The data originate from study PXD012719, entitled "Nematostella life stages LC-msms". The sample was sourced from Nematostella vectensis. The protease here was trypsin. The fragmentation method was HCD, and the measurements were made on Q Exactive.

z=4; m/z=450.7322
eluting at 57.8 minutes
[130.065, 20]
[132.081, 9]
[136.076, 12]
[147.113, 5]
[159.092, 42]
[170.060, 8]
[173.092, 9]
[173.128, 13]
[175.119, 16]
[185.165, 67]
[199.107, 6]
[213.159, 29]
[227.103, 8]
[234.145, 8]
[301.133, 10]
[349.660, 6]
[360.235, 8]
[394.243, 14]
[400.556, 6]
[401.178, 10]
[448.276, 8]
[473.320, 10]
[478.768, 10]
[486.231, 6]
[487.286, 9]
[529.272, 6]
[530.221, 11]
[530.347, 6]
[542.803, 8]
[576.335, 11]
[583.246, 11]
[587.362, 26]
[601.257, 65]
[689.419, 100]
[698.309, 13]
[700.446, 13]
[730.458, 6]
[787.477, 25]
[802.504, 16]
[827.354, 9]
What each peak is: 159.092 [immonium W], 173.092 [a2], 175.119 [y1], 199.107 [internal-PE-CO], 227.103 [internal-PE], 301.133 [b5²⁺], 349.660 [b6²⁺], 360.235 [y2], 394.243 [y6²⁺], 400.556 [y9³⁺], 401.178 [internal-RED], 473.320 [y3], 478.768 [y7-NH3²⁺], 486.231 [b4], 487.286 [y7²⁺], 530.221 [internal-ERED], 542.803 [y8-H2O²⁺], 583.246 [b5-H2O], 587.362 [y4], 601.257 [b5], 698.309 [b6], 700.446 [y5], 787.477 [y6], 827.354 [b7]
Top candidate: AEREDPEWSLNIK[+57.0215]R (prob. 90%)
Modified residues: carbamidomethylation on K13
Elemental formula: C77H122N24O26
Theoretical neutral mass: 1798.8962 Da
Intensity explained: 52%
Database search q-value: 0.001
Precursor neutral mass: 1798.900 Da
Order not shown by the fragments: A1-E4